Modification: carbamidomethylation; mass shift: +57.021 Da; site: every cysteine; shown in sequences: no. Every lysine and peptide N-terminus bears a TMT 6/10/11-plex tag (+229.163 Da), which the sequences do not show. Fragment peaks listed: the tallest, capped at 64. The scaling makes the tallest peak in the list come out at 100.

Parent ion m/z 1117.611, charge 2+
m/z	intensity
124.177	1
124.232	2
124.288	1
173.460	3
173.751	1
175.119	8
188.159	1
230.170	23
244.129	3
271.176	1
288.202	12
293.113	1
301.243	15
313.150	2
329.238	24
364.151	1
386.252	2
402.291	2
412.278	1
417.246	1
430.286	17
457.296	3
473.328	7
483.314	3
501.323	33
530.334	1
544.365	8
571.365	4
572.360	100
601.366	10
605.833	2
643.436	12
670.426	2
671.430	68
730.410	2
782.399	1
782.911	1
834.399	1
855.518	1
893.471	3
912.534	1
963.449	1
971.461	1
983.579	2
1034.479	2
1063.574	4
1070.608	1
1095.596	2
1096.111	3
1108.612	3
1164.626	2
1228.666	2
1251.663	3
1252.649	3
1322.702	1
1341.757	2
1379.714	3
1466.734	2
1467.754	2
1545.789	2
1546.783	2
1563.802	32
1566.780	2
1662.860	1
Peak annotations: y1 at 175.12, cleaved tag at 230.17, TAA internal at 244.13, y2-NH3 at 271.18, y2 at 288.20, YE internal at 293.11, a1 at 301.24, PSGA internal at 313.15, b1 at 329.24, YEA internal at 364.15, a2 at 402.29, b2-H2O at 412.28, y3 at 417.25, b2 at 430.29, a3 at 473.33, b3-H2O at 483.31, b3 at 501.32, y4 at 530.33, a4 at 544.37, b4 at 572.36, y5 at 601.37, a5 at 643.44, b5 at 671.43, y6 at 730.41, y15 2+ at 782.40, b7 at 855.52, y7 at 893.47, b8 at 912.53, b9 at 983.58, y9 at 1063.57, b10 at 1070.61, p-H2O 2+ at 1108.61, y10 at 1164.63, b12 at 1228.67, y11 at 1251.66, y12 at 1322.70, b13 at 1341.76, y13 at 1379.71, y14 at 1466.73, y15-H2O at 1545.79, y15-NH3 at 1546.78, y15 at 1563.80, y16 at 1662.86
Top candidate: VTAAVPSGASTGIYEALELR (prob. 0.99)
Mods: only the fixed ones; Intensity explained: 91%; Bonds covered: 19 of 19; Observed mass: 2233.207 Da; Order taken from the database: none

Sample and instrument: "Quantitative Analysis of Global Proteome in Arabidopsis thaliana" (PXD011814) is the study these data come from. Species of origin: Arabidopsis thaliana. Experimental condition: material: seedling. Peptides were generated by digestion with trypsin. Acquired on Q Exactive with HCD.